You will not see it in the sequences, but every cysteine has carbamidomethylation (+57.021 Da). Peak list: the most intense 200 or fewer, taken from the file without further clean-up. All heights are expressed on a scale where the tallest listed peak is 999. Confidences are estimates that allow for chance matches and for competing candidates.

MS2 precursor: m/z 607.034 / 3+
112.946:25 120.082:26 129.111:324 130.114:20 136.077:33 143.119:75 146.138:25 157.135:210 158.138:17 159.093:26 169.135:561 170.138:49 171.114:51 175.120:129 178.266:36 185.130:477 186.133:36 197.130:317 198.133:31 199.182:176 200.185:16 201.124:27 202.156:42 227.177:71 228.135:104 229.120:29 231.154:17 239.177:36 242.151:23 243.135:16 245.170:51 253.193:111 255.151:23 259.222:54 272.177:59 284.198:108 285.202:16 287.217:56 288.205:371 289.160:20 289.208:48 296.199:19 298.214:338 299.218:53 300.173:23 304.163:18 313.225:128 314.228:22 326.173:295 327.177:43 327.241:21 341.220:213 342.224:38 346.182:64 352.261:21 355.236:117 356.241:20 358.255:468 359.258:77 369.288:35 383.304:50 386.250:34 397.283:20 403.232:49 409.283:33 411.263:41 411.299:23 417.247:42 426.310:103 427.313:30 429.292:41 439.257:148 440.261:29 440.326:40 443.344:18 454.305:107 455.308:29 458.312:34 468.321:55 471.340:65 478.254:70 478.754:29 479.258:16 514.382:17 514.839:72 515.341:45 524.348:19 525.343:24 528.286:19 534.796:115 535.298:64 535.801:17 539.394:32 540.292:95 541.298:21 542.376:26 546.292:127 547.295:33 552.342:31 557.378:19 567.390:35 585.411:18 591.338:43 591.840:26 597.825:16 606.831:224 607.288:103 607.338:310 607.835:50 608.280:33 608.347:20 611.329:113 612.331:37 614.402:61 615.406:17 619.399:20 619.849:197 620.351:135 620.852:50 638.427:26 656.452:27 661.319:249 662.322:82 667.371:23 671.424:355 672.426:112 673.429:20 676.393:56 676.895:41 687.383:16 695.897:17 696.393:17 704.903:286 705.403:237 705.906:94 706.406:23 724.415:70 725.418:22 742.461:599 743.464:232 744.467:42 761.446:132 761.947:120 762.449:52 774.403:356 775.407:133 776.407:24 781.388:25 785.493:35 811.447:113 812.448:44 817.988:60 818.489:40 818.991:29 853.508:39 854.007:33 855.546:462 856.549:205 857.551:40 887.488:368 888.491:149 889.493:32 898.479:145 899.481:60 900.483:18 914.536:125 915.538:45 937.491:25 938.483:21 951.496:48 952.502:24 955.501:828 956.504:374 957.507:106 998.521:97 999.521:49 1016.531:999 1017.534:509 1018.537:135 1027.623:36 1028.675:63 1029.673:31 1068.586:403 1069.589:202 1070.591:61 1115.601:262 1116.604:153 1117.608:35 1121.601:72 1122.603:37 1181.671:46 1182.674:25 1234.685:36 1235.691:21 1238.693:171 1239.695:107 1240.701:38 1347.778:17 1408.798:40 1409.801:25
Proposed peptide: IALIGIGLIGSSLAHDIR (0.99)
Formula: C82H143N23O23
Theoretical neutral mass: 1818.0727 Da
Intensity explained: 39%
Bond coverage: 17 of 17
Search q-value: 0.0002
Protein: prephenate dehydrogenase (tyrC, Q2K3M9)
Location: 8-25
Taxon: Rhizobium etli
Observed mass: 1818.080 Da
Fragment annotation: a2 157.135 | a2 isotope 158.138 | y1 175.120 | b2 185.130 | b2 isotope 186.133 | int. GIG 228.135 | int. LIG 284.198 | int. LIG isotope 285.202 | y2 288.205 | y2 isotope 289.208 | b3 298.214 | b3 isotope 299.218 | int. IGIG 341.220 | int. IGIG isotope 342.224 | int. ALIG 355.236 | int. ALIG isotope 356.241 | a4 383.304 | int. LIGI 397.283 | y3 403.232 | b4 411.299 | a5 440.326 | b5 468.321 | y9++ 478.254 | y9++ isotope 478.754 | y9++ 2nd isotope 479.258 | y10++ 534.796 | y10++ isotope 535.298 | y10++ 2nd isotope 535.801 | y4 540.292 | y4 isotope 541.298 | y11++ 591.338 | y11++ isotope 591.840 | y5 611.329 | y5 isotope 612.331 | y12++ 619.849 | y12++ isotope 620.351 | y12++ 2nd isotope 620.852 | b7 638.427 | y13++ 676.393 | y13++ isotope 676.895 | y14-H2O++ 695.897 | y14-H2O++ isotope 696.393 | y14++ 704.903 | y14++ isotope 705.403 | y14++ 2nd isotope 705.906 | y14++ 3rd isotope 706.406 | y6 724.415 | y6 isotope 725.418 | y15++ 761.446 | y15++ isotope 761.947 | y15++ 2nd isotope 762.449 | y7 811.447 | y7 isotope 812.448 | y16++ 817.988 | y16++ isotope 818.489 | y16++ 2nd isotope 818.991 | y17++ 853.508 | y17++ isotope 854.007 | y8 898.479 | y8 isotope 899.481 | y8 2nd isotope 900.483 | y9-H2O 937.491 | y9-NH3 938.483 | y9 955.501 | y9 isotope 956.504 | y9 2nd isotope 957.507 | y10 1068.586 | y10 isotope 1069.589 | y10 2nd isotope 1070.591 | y11 1181.671 | y11 isotope 1182.674 | y12 1238.693 | y12 isotope 1239.695 | y12 2nd isotope 1240.701 | y14 1408.798 | y14 isotope 1409.801

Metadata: The specimen is from Rhizobium etli CFN 42. Sample conditions: strain: CFN42; material: bacteroids from root nodules; setting: symbiosis with Phaseolus vulgaris; time: 18 days post-inoculation. Cleaved with trypsin. MS2 spectra: HCD, acquired on LTQ.